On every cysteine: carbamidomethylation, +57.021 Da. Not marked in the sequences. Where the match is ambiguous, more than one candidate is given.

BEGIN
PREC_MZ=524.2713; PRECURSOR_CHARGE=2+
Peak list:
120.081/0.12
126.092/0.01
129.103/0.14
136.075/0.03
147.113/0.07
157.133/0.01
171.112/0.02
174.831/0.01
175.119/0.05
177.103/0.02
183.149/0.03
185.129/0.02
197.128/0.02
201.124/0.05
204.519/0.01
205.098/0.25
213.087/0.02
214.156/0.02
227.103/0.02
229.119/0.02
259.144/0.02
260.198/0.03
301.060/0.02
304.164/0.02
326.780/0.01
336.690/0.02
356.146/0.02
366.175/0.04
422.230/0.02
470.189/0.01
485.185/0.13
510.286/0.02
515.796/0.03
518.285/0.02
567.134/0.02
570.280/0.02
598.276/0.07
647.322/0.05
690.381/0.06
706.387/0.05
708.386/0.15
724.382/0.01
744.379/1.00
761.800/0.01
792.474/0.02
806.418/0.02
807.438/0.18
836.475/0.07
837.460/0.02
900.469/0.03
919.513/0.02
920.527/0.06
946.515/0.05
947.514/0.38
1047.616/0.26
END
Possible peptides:
  FGVPEEEIK: near certain
Error: -0.4 ppm; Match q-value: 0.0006; Observed mass: 1046.528 Da
Marked peaks: imm(F) at 120.081, y1-H2O+ at 129.103, y1+ at 147.113, a2+ at 177.103, int. VP at 197.128, b2+ at 205.098, int. PE at 227.103, y2+ at 260.198, b3+ at 304.164, int. PEE at 356.146, y7++ at 422.230, y4+ at 518.285, int. PEEEI at 598.276, y5+ at 647.322, y6+ at 744.379, y8+ at 900.469

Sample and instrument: Organisms in this study: Spodoptera frugiperda and Trichoplusia ni. Experimental condition: strain: High Five; material: cells; extract: tryptic peptides, high pH reversed-phase prefractionated; method: MaxQuant Andromeda peak list, HCD FTMS. Protein cleavage by trypsin. Charge deconvolution was applied to those fragments whose charge was readable.